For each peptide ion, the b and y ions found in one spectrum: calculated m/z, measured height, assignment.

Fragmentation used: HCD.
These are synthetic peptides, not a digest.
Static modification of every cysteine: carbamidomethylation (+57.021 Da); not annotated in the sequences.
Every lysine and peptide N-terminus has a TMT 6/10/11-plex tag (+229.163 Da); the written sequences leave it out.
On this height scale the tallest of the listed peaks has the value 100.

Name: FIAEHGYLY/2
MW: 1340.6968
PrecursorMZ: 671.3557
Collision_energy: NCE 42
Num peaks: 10
182.08 2 y1+
295.17 1 y2+
377.24 12 b1+
414.23 36 b5++
442.75 18 b6++
490.32 18 b2+
561.36 30 b3+
690.40 100 b4+
827.46 2 b5+
884.48 2 b6+

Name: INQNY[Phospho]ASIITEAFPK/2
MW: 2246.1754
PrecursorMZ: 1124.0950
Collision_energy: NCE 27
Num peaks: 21
343.25 17 b1+
376.28 12 y1+
457.30 7 b2+
473.33 100 y2+
585.36 5 b3+
620.40 22 y3+
691.43 19 y4+
820.48 5 y5+
921.52 14 y6+
942.43 5 b5+
952.97 3 y14++
1013.47 7 b6+
1034.61 12 y7+
1213.58 11 b8+
1234.72 3 y9+
1305.76 4 y10+
1326.67 8 b9+
1556.76 7 b11+
1627.79 8 b12+
1774.86 26 b13+
1904.94 3 y14+

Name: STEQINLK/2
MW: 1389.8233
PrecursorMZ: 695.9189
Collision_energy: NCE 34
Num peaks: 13
317.20 33 b1+
376.28 75 y1+
418.25 18 b2+
489.36 34 y2+
547.29 42 b3+
603.40 65 y3+
675.35 100 b4+
788.44 39 b5+
844.55 25 y5+
902.48 35 b6+
973.59 12 y6+
1015.56 20 b7+
1074.64 18 y7+

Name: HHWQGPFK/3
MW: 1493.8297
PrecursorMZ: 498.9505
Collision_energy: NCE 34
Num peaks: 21
252.65 19 b2++
310.70 24 y3++
345.69 41 b3++
367.23 43 b1+
376.28 35 y1+
403.24 2 y5++
409.72 55 b4++
438.23 34 b5++
486.75 4 b6++
496.28 2 y6++
504.29 99 b2+
523.34 23 y2+
560.29 1 b7++
564.81 6 y7++
620.40 41 y3+
677.42 100 y4+
690.37 16 b3+
805.48 18 y5+
818.43 5 b4+
875.45 3 b5+
991.56 2 y6+

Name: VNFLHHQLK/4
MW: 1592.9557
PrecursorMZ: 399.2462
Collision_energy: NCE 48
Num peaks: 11
329.24 100 b1+
376.28 86 y1+
377.74 4 y4++
443.28 99 b2+
446.27 2 y5++
489.36 30 y2+
590.35 25 b3+
617.42 15 y3+
703.43 10 b4+
754.48 2 y4+
840.49 1 b5+

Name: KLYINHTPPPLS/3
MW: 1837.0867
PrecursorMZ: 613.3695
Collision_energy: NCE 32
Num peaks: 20
106.05 2 y1+
110.07 28 imm. H
219.13 3 y2+
294.22 3 b1++
316.19 22 y3+
350.76 3 b2++
413.24 100 y4+
432.29 13 b3++
488.83 12 b4++
510.29 93 y5+
545.85 79 b5++
587.43 4 b1+
611.34 2 y6+
614.38 80 b6++
664.91 55 b7++
700.51 3 b2+
713.43 4 b8++
863.58 4 b3+
976.66 4 b4+
1090.70 14 b5+

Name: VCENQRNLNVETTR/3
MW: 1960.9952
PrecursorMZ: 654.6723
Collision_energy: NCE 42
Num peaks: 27
175.12 100 y1+
276.17 17 y2+
329.24 48 b1+
360.19 11 y6++
377.21 48 y3+
489.27 37 b2+
506.26 22 y4+
508.76 16 b6++
565.78 20 b7++
605.33 22 y5+
615.83 4 y10++
618.31 28 b3+
622.32 15 b8++
672.85 17 y11++
679.35 66 b9++
719.37 29 y6+
728.88 11 b10++
732.35 20 b4+
737.37 3 y12++
793.40 18 b11++
817.39 10 y13++
832.45 17 y7+
843.93 2 b12++
860.41 10 b5+
894.45 11 b13++
946.50 20 y8+
1456.75 1 b10+